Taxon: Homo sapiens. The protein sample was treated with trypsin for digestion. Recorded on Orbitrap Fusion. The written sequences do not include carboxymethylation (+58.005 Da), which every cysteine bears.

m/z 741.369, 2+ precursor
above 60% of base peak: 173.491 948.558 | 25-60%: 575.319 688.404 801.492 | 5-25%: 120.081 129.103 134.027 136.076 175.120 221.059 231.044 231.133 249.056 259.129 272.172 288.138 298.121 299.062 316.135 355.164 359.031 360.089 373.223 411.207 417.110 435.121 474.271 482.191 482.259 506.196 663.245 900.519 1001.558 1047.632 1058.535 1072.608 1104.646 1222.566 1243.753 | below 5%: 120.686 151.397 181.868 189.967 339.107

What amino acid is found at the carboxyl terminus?
Arginine (R).

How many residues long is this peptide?
The peptide has 13 residues.

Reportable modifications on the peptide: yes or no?
No, nothing to report.

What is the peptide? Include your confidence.
CSEGVFLLTTTPR
Confidence in the match: high

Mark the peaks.
175.120 -> y1 +R, 272.172 -> y2 +P, 373.223 -> y3 +T, 474.271 -> y4 +T, 575.319 -> y5 +T, 688.404 -> y6 +L, 801.492 -> y7 +L, 948.558 -> y8 +F, 1047.632 -> y9 +V, 1104.646 -> y10 +G, 249.056 -> b2 +CS, 435.121 -> b4 +EG, 231.044 -> b2-18, 360.089 -> b3-18, 417.110 -> b4-18, 663.245 -> b6-18, 134.027 -> a1, 221.059 -> a2, 120.081 -> Imm-F

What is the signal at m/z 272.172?
The peak at m/z 272.172 is y2: the last 2 residues (PR), charge 1+.

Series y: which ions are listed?
y1, y2, y3, y4, y5, y6, y7, y8, y9 and y10.

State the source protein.
Splicing factor, proline- and glutamine-rich (SFPQ, P23246), residues 431 to 443.